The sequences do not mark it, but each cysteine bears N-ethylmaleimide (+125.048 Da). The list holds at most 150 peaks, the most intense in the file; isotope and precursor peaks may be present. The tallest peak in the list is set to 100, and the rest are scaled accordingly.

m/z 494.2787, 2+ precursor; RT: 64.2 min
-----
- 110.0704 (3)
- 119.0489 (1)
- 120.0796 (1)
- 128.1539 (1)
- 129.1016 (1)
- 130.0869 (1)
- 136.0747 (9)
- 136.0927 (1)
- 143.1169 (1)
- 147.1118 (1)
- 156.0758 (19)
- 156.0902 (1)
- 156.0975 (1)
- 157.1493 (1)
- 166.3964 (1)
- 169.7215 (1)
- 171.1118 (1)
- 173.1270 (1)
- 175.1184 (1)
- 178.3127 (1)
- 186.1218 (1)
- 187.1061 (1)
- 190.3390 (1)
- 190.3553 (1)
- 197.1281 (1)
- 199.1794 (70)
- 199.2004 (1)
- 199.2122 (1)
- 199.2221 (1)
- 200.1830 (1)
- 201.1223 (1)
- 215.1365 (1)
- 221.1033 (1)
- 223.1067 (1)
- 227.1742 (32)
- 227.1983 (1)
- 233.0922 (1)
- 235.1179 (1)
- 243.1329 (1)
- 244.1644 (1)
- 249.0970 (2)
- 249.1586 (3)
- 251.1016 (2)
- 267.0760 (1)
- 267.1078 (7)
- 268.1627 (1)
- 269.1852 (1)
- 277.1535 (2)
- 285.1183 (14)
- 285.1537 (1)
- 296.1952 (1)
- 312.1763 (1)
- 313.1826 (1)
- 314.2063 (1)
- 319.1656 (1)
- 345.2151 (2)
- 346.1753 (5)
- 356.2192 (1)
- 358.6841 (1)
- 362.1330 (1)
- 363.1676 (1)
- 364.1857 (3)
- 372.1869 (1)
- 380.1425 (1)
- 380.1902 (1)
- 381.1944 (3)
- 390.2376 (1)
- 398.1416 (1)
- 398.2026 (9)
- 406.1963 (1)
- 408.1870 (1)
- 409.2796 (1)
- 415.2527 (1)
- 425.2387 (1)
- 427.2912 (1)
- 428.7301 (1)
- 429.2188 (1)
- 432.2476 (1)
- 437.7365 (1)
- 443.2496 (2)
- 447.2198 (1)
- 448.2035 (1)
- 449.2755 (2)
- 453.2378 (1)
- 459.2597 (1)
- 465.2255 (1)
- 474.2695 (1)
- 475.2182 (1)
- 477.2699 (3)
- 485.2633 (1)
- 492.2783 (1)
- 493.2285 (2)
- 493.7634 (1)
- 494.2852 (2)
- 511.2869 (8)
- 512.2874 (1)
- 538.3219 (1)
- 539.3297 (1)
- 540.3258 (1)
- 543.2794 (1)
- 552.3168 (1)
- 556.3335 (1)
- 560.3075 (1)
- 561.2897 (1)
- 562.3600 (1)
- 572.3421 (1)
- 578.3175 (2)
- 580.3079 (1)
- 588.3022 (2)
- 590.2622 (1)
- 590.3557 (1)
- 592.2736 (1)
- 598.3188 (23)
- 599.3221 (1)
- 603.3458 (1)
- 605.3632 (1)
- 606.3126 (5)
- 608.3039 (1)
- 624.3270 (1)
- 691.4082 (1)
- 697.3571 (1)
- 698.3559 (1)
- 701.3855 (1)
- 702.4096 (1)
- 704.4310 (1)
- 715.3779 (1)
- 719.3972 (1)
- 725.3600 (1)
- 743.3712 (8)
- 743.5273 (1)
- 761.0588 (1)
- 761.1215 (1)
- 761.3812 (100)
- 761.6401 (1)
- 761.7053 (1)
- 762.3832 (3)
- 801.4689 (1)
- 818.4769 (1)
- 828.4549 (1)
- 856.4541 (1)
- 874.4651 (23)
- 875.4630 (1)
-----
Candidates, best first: {"ILYSLLEH": "85%", "ILYSLIEH": "10%"}
Mods: none | Chemical formula: C47H74N10O13 | Precursor error: -0.8 ppm | Bonds covered: 7 of 7 | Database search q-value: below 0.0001 | Precursor neutral mass: 986.543 Da
Fragment assignments (top candidate): 110.0704 is H immonium | 136.0747 is Y immonium | 156.0758 is y1 | 173.1270 is int. SL-CO | 199.1794 is a2 | 201.1223 is int. SL | 215.1365 is int. LE-CO | 223.1067 is int. YS-CO | 227.1742 is b2 | 233.0922 is int. YS-H2O | 243.1329 is int. LE | 249.1586 is int. LY-CO | 251.1016 is int. YS | 267.1078 is y2-H2O | 277.1535 is int. LY | 285.1183 is y2 | 296.1952 is int. SLL-H2O | 314.2063 is int. SLL | 346.1753 is int. LYS-H2O | 356.2192 is int. LLE | 364.1857 is int. LYS | 372.1869 is y6-H2O²⁺ | 380.1902 is y3-H2O | 381.1944 is y6²⁺ | 390.2376 is b3 | 398.2026 is y3 | 428.7301 is y7-H2O²⁺ | 437.7365 is y7²⁺ | 443.2496 is int. SLLE | 449.2755 is a4 | 459.2597 is b4-H2O | 477.2699 is b4 | 511.2869 is y4 | 512.2874 is y4 M+1 | 562.3600 is a5 | 572.3421 is b5-H2O | 580.3079 is y5-H2O | 590.3557 is b5 | 598.3188 is y5 | 599.3221 is y5 M+1 | 743.3712 is y6-H2O | 761.3812 is y6 | 762.3832 is y6 M+1 | 856.4541 is y7-H2O | 874.4651 is y7 | 875.4630 is y7 M+1

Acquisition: Species in the dataset: Yarrowia lipolytica and Rhodotorula toruloides. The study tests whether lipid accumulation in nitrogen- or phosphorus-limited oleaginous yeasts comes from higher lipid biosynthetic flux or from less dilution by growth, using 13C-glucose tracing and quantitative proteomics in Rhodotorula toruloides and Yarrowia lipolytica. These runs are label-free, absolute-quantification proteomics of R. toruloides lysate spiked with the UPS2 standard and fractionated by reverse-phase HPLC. The sample: strain: IFO0880; material: cells; method: label-free data-dependent acquisition, Orbitrap Fusion Lumos. The peptides come from proteins digested with trypsin. The spectra were recorded with HCD fragmentation.